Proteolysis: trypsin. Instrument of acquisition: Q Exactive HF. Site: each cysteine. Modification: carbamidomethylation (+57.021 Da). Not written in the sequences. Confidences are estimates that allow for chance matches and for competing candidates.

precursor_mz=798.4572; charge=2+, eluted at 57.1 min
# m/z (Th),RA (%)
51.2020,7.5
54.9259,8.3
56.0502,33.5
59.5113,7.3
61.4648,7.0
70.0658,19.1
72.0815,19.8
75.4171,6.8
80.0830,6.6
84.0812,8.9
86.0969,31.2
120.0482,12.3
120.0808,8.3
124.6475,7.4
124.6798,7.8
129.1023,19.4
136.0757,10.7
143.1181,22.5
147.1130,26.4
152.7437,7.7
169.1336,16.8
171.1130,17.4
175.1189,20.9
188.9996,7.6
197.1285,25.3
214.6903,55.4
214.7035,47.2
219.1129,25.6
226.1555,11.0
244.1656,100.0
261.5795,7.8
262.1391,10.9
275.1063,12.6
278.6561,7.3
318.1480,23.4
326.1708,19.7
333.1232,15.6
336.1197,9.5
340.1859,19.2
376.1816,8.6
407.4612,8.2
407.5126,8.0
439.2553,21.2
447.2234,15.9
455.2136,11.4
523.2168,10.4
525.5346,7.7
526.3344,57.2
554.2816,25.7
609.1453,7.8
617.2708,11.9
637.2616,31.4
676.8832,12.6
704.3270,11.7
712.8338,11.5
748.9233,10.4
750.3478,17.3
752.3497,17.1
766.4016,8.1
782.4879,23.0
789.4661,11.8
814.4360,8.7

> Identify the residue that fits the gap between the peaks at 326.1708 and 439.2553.
gap=113.0845; residue=leucine or isoleucine (L/I); residue mass=113.0841

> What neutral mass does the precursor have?
Multiplying (m/z − 1.00728) by 2 gives a neutral mass of 1594.900 Da.

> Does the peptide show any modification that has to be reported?
No modifications to list.

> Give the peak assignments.
147.1130 (y(1) +K), 244.1656 (y(2) +P), 526.3344 (y(5) +PGK), 782.4879 (y(8) +GAK), 748.9233 (y(14)++), 197.1285 (b(2) +VP), 326.1708 (b(3) +E), 439.2553 (b(4) +I), 554.2816 (b(5) +D), 814.4360 (b(7) +FI), 676.8832 (b(13)++), 129.1023 (y(1)-H2O), 226.1555 (y(2)-H2O), 169.1336 (a(2)), 143.1181 (internal IG-CO), 171.1130 (internal IG), 340.1859 (internal PEI), 455.2136 (internal PEID), 70.0658 (imm(P)), 72.0815 (imm(V)), 84.0812 (imm(K-NH3)), 86.0969 (imm(L/I)), 120.0808 (imm(F))

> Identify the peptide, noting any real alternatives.
VPEIDFIGAKPGKPK (90%)

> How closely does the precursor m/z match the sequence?
With a calculated m/z of 798.4614, the error comes to -5.3 ppm.

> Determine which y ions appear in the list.
y1, y2, y5, y8 and y14.